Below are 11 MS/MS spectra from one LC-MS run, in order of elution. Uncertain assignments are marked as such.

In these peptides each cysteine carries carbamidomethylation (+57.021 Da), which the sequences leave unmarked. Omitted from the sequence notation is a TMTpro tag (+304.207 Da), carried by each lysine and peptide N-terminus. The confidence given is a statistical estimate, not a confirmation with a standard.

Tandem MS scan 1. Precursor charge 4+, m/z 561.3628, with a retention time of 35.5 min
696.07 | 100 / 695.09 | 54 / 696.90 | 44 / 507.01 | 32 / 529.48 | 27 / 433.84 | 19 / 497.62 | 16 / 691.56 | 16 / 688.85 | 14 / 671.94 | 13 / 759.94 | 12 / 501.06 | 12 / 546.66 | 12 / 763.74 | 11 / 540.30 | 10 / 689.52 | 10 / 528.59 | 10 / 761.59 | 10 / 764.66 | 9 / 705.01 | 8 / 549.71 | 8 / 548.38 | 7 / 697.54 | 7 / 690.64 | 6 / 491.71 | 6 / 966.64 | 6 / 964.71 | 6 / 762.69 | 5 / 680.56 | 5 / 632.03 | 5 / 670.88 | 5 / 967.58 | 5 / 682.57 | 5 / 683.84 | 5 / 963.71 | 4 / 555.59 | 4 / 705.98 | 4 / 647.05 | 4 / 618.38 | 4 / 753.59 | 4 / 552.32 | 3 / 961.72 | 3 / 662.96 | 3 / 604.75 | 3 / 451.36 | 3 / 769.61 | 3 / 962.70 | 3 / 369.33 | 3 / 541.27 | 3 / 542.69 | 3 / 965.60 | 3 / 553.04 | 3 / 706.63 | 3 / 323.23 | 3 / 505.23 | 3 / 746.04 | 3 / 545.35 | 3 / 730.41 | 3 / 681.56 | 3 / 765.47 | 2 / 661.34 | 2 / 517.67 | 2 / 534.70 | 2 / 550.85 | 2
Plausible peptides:
1) KEPAVEKPK	90%
Monoisotopic mass: 2241.4203 Da
Matched peaks: 433.84 b2^2; 451.36 y1; 548.38 y2; 688.85 y7^2; 753.59 y8^2

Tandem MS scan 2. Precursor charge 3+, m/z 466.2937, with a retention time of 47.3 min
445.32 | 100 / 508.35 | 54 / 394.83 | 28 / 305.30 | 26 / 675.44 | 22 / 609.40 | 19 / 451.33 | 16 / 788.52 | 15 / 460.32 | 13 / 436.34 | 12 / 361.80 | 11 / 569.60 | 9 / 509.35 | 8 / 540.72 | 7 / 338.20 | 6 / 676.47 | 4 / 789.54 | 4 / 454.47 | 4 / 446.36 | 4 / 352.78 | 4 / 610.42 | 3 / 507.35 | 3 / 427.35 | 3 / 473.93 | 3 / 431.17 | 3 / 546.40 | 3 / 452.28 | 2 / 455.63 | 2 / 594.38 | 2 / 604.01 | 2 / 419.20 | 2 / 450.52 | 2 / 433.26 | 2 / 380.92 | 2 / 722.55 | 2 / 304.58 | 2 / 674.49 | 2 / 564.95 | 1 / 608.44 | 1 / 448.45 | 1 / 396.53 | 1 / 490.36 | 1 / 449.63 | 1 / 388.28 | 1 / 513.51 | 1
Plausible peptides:
1) QLEITGK	85%
2) QIELTGK	10%
Monoisotopic mass: 1395.8583 Da
Matched peaks for the leading candidate: 305.30 y3^2; 352.78 y4-H2O^2; 361.80 y4^2; 394.83 b4^2; 436.34 b5-H2O^2; 445.32 b5^2; 451.33 y1; 452.28 y1+i; 460.32 precursor-H2O^3; 508.35 y2; 509.35 y2+i; 546.40 b2; 609.40 y3; 610.42 y3+i; 675.44 b3; 676.47 b3+i; 788.52 b4; 789.54 b4+i

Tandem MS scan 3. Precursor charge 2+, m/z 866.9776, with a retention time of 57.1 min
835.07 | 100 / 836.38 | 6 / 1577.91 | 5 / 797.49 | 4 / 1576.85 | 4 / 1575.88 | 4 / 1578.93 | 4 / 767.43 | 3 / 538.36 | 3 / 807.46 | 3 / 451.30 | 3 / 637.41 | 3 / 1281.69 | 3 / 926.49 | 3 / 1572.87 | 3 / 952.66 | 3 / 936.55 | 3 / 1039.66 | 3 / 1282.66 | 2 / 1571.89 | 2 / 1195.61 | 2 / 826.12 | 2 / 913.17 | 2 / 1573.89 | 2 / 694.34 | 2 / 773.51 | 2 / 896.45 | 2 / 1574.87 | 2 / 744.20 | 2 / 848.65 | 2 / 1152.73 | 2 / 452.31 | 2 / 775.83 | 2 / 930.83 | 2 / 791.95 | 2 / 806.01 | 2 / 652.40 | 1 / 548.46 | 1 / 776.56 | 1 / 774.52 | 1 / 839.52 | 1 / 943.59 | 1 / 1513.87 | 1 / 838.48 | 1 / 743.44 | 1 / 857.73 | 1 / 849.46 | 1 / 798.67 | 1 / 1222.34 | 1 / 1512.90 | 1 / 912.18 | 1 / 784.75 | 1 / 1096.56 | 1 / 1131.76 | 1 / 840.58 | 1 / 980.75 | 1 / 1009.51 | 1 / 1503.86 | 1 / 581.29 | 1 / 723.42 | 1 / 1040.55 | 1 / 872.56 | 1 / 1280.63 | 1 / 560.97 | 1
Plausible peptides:
1) M[Oxidation]ELLECVSK	90%
Monoisotopic mass: 1731.9396 Da
Matched peaks: 451.30 y1; 538.36 y2; 637.41 y3; 694.34 b3; 797.49 y4; 798.67 y4+i; 807.46 b4; 926.49 y5; 936.55 b5; 1039.66 y6; 1040.55 y6+i; 1096.56 b6; 1195.61 b7; 1281.69 y8; 1282.66 b8

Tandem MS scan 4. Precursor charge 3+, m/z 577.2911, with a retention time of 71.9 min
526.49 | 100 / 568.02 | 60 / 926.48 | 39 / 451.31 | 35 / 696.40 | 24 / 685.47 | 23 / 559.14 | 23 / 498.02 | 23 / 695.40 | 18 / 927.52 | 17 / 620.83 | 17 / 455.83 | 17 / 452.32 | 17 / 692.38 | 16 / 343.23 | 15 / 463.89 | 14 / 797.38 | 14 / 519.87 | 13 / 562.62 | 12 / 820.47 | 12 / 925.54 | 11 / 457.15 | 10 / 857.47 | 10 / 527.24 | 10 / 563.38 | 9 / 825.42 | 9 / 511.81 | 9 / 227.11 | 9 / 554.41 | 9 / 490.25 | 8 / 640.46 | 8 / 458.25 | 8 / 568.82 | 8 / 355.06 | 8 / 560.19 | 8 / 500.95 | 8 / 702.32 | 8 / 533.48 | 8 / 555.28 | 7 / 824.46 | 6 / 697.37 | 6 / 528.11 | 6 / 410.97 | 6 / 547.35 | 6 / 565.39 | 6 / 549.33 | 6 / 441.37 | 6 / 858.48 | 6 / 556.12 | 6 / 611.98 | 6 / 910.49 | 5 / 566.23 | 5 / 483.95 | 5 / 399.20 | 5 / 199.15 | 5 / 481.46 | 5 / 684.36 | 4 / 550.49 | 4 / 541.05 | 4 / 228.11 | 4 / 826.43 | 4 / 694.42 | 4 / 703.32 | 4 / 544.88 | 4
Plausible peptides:
1) M[Oxidation]VDMLQDSFPAR	70%
2) MVDM[Oxidation]LQDSFPAR	20%
Matched peaks for the leading candidate: 343.23 y3; 410.97 y7^2; 490.25 y4; 519.87 b6^2; 620.83 b8^2; 685.47 b9-H2O^2; 692.38 y6; 694.42 b9^2; 797.38 b4; 820.47 y7; 910.49 b5

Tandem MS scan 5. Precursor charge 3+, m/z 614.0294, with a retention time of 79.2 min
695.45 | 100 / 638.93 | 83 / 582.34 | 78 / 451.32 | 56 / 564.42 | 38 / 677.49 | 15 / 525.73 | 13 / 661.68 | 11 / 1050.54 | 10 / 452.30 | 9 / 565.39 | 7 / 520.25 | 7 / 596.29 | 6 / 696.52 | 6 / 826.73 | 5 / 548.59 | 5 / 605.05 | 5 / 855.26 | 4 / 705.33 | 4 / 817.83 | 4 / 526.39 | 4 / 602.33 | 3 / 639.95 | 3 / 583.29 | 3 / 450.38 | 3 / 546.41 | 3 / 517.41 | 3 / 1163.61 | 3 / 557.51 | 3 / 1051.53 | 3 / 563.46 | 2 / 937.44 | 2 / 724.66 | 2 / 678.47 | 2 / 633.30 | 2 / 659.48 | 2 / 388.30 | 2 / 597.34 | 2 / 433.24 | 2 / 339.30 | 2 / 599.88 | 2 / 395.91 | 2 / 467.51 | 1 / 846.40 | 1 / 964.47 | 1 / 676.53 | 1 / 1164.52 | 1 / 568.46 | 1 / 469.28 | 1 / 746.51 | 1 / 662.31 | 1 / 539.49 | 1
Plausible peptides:
1) ICDDELILIK	90%
2) MLEEEILNLK	5%
Monoisotopic mass: 1839.0673 Da
Matched peaks for the leading candidate: 451.32 y1; 525.73 b6^2; 546.41 y2-H2O; 564.42 y2; 565.39 y2+i; 582.34 b7^2; 638.93 b8^2; 677.49 y3; 678.47 y3+i; 695.45 b9^2; 937.44 b5; 1050.54 b6; 1051.53 b6+i; 1163.61 b7; 1164.52 b7+i

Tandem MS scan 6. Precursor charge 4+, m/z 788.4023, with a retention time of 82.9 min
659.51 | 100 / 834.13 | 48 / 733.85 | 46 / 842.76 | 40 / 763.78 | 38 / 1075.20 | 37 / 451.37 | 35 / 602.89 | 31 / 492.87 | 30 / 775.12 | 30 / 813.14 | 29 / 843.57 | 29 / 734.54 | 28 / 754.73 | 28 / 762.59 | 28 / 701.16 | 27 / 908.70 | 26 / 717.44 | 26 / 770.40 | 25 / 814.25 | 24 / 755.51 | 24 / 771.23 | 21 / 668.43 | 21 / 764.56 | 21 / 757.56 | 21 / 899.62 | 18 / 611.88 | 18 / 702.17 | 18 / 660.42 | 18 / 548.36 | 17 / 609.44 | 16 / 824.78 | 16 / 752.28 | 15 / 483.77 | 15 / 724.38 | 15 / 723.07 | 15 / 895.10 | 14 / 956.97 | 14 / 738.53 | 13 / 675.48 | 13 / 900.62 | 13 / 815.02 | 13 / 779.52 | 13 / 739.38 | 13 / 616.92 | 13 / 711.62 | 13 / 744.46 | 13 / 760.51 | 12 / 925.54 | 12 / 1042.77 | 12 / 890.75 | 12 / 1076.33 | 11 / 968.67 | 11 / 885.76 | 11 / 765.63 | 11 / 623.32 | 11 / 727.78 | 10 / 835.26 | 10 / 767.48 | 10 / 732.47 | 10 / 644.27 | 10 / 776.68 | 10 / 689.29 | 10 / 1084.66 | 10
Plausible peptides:
1) TIDCDVITLMGTPSGTAEPYDGTK	90%
Monoisotopic mass: 3149.5758 Da
Matched peaks: 451.37 y1; 492.87 y6^2; 609.44 y3; 724.38 y4; 763.78 y12^2; 813.14 b12^2; 842.76 y14^2; 908.70 y15^2; 1075.20 b18-H2O^2

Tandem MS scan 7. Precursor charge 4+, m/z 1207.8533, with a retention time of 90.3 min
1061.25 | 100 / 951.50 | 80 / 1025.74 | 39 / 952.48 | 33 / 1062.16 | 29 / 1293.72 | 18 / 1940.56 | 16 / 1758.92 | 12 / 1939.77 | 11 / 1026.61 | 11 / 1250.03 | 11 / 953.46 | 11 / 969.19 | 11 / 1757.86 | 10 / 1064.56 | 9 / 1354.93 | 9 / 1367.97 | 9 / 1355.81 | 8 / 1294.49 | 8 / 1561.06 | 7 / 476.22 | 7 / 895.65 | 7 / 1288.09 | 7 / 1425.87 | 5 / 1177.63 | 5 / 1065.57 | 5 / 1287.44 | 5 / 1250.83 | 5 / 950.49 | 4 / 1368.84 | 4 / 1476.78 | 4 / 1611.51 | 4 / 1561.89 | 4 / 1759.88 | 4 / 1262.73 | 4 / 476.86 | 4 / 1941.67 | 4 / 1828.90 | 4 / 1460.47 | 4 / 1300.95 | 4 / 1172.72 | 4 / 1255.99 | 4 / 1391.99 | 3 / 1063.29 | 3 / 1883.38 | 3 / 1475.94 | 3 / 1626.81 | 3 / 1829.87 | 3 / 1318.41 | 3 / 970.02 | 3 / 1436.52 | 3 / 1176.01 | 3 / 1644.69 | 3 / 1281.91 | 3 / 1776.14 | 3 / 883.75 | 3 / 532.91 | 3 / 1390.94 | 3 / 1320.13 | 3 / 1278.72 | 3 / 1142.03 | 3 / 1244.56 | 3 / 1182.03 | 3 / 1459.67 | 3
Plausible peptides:
1) LITEENEEEHNFFLAPGTCVVDTGITNSQTLIPDCQK	90%
Monoisotopic mass: 4827.3868 Da
Matched peaks: 476.22 y5^2; 532.91 y6^2; 895.65 b12^2; 951.50 y5; 952.48 y5+i; 969.19 b13^2; 1025.74 b14^2; 1061.25 b15^2; 1064.56 y6; 1065.57 y6+i; 1177.63 y7; 1244.56 b8-H2O; 1262.73 b8; 1278.72 y8; 1318.41 b20^2; 1354.93 y22^2; 1367.97 b21^2; 1476.78 y10-NH3; 1561.06 b25^2; 1611.51 b26^2; 1776.14 b29^2; 1939.77 b32^2

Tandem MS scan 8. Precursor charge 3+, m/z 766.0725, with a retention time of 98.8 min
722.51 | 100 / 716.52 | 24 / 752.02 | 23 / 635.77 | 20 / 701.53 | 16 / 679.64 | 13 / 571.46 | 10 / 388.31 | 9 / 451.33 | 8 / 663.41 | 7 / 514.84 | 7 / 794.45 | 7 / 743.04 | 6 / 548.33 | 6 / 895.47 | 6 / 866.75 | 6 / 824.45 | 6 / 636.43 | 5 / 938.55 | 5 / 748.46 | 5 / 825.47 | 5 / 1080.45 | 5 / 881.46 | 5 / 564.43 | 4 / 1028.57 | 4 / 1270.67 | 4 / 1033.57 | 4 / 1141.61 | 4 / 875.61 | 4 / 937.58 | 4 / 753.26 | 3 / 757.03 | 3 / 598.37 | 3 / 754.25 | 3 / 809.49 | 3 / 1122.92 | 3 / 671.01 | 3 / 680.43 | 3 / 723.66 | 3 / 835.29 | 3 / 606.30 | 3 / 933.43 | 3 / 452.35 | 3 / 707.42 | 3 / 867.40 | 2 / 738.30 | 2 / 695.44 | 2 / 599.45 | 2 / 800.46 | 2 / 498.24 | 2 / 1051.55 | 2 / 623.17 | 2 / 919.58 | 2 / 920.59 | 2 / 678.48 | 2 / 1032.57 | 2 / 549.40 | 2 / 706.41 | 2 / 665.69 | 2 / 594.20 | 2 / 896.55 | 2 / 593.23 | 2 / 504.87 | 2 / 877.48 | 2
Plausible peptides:
1) DVYAQFLEMTDDKL	90%
Monoisotopic mass: 2295.1954 Da
Matched peaks: 564.43 y2; 571.46 b7^2; 635.77 b8^2; 701.53 b9^2; 722.51 b13^3; 752.02 b10^2; 794.45 y4; 809.49 b11^2; 881.46 b5; 895.47 y5; 896.55 y5+i; 1028.57 b6; 1141.61 b7; 1270.67 b8

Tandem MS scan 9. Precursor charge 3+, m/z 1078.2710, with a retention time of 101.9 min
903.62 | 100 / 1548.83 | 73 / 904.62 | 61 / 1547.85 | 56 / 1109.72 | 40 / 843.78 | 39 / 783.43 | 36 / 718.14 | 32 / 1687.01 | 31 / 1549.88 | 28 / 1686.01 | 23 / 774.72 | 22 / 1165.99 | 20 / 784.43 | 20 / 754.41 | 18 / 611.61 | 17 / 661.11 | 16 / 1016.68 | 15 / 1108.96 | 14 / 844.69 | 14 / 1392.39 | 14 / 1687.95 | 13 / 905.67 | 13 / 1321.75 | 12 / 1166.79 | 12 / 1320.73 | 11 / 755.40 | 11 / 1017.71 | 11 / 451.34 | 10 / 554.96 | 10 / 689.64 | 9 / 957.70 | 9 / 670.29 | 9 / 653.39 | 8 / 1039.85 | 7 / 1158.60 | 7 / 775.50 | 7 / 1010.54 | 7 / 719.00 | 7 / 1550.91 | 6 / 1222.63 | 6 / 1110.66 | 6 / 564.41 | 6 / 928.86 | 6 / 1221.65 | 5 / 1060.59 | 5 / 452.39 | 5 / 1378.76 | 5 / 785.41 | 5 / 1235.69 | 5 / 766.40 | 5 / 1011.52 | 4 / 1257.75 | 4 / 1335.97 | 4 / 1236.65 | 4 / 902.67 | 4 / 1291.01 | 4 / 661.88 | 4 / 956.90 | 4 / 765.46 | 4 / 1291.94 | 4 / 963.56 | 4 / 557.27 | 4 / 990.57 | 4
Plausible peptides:
1) NAYTPQEIVGGIPDSEQLLPELLK	99%
Monoisotopic mass: 3231.7888 Da
Matched peaks: 451.34 y1; 554.96 b7^2; 564.41 y2; 611.61 b8^2; 653.39 b3; 661.11 b9^2; 689.64 b10^2; 718.14 b11^2; 754.41 b4; 755.40 b4+i; 765.46 b12-H2O^2; 774.72 b12^2; 843.78 y12^2; 903.62 y5; 904.62 y5+i; 1016.68 y6; 1017.71 y6+i; 1108.96 b18^2; 1165.99 b19^2; 1221.65 b8; 1257.75 y8; 1291.01 y21^2; 1320.73 b9; 1547.85 b12; 1686.01 y12

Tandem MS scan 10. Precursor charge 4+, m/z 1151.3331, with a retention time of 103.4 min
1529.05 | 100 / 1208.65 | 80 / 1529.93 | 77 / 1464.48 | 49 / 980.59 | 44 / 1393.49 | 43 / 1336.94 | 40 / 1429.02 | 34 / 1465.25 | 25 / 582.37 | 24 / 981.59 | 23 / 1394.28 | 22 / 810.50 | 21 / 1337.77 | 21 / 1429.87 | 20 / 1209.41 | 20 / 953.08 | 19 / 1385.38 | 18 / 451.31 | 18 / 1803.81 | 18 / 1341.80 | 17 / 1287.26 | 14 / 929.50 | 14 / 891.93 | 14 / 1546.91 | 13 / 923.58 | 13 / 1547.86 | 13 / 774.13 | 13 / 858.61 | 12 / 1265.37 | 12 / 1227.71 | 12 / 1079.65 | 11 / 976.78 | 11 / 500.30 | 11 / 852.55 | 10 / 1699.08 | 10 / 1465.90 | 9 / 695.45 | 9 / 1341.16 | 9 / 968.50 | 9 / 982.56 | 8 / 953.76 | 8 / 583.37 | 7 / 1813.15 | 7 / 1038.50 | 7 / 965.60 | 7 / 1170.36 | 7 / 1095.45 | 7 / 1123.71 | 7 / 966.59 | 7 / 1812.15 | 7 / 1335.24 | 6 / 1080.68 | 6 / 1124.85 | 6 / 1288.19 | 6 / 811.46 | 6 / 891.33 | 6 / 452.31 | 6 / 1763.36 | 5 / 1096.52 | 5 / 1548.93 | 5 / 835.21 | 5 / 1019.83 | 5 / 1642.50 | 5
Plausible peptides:
1) DSSNPYPNFNFNISHQGDYAVLAAEPELQVGIDIMK	90%
Monoisotopic mass: 4601.3034 Da
Matched peaks: 451.31 y1; 452.31 y1+i; 582.37 y2; 583.37 y2+i; 695.45 y3; 774.13 y11^2; 810.50 y4; 811.46 y4+i; 923.58 y5; 968.50 b6; 980.59 y6; 981.59 y6+i; 1079.65 y7; 1080.68 y7+i; 1123.71 y18-H2O^2; 1170.36 b18^2; 1287.26 b20^2; 1336.94 b21^2; 1393.49 b22^2; 1429.02 b23^2; 1464.48 b24^2; 1529.05 b25^2; 1546.91 y11; 1547.86 y11+i; 1812.15 b30^2

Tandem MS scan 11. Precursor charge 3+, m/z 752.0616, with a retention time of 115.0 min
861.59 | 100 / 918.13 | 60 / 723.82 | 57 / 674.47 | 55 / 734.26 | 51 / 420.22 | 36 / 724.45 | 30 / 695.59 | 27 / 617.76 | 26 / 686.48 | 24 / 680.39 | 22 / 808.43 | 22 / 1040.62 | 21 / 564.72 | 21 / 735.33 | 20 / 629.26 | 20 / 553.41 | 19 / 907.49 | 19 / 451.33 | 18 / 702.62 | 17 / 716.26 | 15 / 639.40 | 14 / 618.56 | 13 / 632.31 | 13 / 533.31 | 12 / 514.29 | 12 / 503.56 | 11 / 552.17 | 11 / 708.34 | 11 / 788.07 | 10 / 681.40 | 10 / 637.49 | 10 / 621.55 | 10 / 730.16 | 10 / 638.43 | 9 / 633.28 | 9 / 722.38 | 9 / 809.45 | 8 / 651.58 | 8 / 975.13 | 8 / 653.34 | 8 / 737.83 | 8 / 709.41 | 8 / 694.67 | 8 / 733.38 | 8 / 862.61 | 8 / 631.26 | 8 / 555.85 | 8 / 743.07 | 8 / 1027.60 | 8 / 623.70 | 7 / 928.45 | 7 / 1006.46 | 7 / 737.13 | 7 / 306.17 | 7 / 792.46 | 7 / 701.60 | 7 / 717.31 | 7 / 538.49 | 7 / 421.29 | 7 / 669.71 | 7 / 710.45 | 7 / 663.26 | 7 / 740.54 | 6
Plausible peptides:
1) GSVDEDVVELVQFLNMR	99%
Monoisotopic mass: 2253.1636 Da
Matched peaks: 306.17 y2; 420.22 y3; 533.31 y4; 553.41 b8^2; 617.76 b9^2; 674.47 y11^2 or b10^2; 680.39 y5; 681.40 y5+i; 723.82 b11^2; 792.46 b5; 808.43 y6; 809.45 y6+i; 861.59 b13^2; 907.49 y7 or b6; 918.13 b14^2; 975.13 b15^2; 1006.46 b7; 1040.62 b16^2

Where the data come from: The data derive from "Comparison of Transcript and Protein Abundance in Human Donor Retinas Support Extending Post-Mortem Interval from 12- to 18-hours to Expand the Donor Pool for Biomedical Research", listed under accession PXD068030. The sample was obtained from Homo sapiens. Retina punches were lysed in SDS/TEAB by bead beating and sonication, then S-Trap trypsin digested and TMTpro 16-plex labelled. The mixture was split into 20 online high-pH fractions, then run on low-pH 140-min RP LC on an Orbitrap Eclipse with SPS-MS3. The sample: material: retina (macular punch inferior to fovea); mixed in multiplex: post-mortem interval 12 h and 18 h, 7 donors; fraction: high pH fraction 27% acetonitrile. The peptides result from digestion with trypsin. These are CID spectra acquired on Orbitrap Eclipse. Fragments were measured at unit resolution, so match them within 0.5 m/z.